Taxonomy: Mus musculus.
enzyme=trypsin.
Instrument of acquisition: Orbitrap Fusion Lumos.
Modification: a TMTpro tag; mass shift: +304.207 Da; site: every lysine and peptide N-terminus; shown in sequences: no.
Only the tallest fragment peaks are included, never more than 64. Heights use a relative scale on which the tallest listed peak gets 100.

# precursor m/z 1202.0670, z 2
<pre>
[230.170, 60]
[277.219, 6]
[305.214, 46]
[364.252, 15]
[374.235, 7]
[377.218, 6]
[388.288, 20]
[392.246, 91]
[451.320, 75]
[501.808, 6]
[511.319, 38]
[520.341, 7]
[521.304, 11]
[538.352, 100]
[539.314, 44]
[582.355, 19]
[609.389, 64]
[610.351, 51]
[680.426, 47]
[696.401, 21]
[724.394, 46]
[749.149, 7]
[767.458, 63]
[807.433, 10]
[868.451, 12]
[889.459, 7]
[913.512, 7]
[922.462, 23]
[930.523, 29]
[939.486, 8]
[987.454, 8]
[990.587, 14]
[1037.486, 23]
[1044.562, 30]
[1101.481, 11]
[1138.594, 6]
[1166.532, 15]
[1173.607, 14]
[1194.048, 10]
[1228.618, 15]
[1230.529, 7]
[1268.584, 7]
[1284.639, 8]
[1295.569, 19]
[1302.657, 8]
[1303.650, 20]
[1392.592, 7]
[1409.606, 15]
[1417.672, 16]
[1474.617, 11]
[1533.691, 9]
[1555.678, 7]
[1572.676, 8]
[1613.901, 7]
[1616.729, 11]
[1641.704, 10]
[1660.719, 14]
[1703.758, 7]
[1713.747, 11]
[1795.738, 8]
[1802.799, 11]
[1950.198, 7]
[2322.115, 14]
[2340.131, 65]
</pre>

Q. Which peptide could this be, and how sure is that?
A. SFANM[+15.9949]DDEENYSAASK (prob. 99%)

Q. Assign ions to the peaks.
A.
305.21: intact tag
364.25: a1
392.25: b1
451.32: y1
511.32: a2
520.34: y2-H2O
521.30: b2-H2O
538.35: y2
539.31: b2
582.36: a3
609.39: y3
610.35: b3
680.43: y4
696.40: a4
724.39: b4
767.46: y5
807.43: b5-CH4SO
922.46: b6-CH4SO
930.52: y6
1037.49: b7-CH4SO
1044.56: y7
1101.48: b7
1166.53: b8-CH4SO
1173.61: y8
1230.53: b8
1284.64: y9-H2O
1295.57: b9-CH4SO
1302.66: y9
1409.61: b10-CH4SO
1417.67: y10
1572.68: b11-CH4SO

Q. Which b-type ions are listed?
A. b1, b2, b3, b4, b7 and b8.

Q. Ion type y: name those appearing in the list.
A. y1, y2, y3, y4, y5, y6, y7, y8, y9 and y10.